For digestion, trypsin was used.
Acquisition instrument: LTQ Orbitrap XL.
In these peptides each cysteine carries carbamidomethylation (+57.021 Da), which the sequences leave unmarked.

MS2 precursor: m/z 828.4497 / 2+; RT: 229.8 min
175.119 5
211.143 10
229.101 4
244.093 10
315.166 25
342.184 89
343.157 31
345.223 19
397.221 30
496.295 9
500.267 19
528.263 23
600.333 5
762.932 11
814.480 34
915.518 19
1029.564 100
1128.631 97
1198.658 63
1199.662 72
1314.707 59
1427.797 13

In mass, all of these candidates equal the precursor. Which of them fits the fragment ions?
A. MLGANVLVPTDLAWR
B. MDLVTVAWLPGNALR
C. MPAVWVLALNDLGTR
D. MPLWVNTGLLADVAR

Answer D: MPLWVNTGLLADVAR.

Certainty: 99%
Peak assignments: y(1) at 175.119 | y(3) at 345.223 | y(8) at 814.480 | y(9) at 915.518 | y(10) at 1029.564 | y(11) at 1128.631 | y(12) at 1314.707 | y(13) at 1427.797 | y(14)^2+ at 762.932 | b(2) at 229.101 | b(3) at 342.184 | b(4) at 528.263 | a(4) at 500.267 | internal PL at 211.143 | internal VNT at 315.166 | internal PLW at 397.221